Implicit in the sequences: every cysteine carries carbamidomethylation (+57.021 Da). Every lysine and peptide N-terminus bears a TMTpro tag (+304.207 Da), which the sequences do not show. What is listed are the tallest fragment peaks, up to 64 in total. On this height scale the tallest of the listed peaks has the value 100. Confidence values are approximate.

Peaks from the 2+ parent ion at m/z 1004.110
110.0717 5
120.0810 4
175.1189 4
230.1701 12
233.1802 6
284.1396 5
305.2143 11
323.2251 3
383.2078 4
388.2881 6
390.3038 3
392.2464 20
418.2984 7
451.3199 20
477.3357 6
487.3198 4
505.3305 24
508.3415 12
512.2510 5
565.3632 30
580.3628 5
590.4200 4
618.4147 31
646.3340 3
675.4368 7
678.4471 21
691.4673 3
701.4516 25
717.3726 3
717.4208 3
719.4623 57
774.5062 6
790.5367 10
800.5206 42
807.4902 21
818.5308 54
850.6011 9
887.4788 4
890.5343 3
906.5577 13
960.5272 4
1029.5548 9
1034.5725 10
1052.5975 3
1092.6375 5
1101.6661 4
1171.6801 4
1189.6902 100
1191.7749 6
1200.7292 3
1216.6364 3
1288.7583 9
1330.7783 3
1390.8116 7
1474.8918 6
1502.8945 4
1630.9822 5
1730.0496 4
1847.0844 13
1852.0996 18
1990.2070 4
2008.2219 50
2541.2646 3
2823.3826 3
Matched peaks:
PW internal	284.1396
intact tag	305.2143
VPW internal	383.2078
b(1)	392.2464
y(1)	451.3199
a(2)	477.3357
b(2)-H2O	487.3198
b(2)	505.3305
y(2)	508.3415
PWVE internal	512.2510
y(3)	565.3632
a(3)	590.4200
b(3)	618.4147
y(4)	678.4471
a(4)	691.4673
b(4)-H2O	701.4516
b(4)	719.4623
a(5)	790.5367
b(5)-H2O	800.5206
y(5)	807.4902
b(5)	818.5308
y(6)	906.5577
y(7)	1092.6375
b(7)	1101.6661
y(8)-H2O	1171.6801
y(8)	1189.6902
b(8)	1200.7292
y(9)	1288.7583
y(11)	1502.8945
Rank 1: SILTVPWVELGGK
Probability: 0.99
PTMs: only the fixed ones; Elemental formula: C82[13C]14H157N17[15N]4O24; Backbone bonds with an ion: 12 of 12; Measured neutral mass: 2006.205 Da

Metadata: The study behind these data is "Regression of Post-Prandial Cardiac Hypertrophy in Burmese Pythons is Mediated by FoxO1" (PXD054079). Sampled organism(s): Python bivittatus. Conditions of this sample: material: heart ventricle tissue; mixed: pooled feeding timepoints (TMT multiplex). Cleavage enzyme: trypsin. These spectra were measured on Q Exactive HF-X. Fragment peaks have been charge-reduced to 1+ wherever their charge could be determined.